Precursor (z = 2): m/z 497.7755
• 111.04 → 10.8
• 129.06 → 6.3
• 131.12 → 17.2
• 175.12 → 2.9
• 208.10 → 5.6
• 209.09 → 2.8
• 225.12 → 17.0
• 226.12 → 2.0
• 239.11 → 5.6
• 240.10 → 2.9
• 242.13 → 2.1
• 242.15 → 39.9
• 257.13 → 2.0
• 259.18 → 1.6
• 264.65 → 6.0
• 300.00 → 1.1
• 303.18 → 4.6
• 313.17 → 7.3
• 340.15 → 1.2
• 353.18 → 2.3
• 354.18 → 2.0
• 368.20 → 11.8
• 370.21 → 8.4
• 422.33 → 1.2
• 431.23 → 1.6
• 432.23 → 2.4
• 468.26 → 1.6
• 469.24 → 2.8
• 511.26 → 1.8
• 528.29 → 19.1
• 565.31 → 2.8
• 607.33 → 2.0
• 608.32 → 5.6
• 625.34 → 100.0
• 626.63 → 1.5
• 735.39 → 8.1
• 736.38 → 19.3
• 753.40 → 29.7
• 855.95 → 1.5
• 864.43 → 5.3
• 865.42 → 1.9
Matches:
1) LQQPPQQR (firm)
Calculated mass: 993.5356 Da
Intensity explained: 74%
Source protein: GRB2-related adapter protein 2 (GRAP2, O75791)
Residues: 214-221
Taxon: Homo sapiens
Fragment annotation: 175.12 [y1] | 225.12 [b2-NH3] | 226.12 [internal-QP] | 242.15 [b2] | 257.13 [internal-QQ] | 264.65 [y4++] | 303.18 [y2] | 313.17 [y5++] | 353.18 [b3-NH3] | 354.18 [internal-QQP] | 370.21 [b3] | 431.23 [y3] | 511.26 [y4-NH3] | 528.29 [y4] | 608.32 [y5-NH3] | 625.34 [y5] | 736.38 [y6-NH3] | 753.40 [y6] | 864.43 [y7-NH3]

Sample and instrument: Sample source (organism): Homo sapiens. Precursors were fragmented using HCD.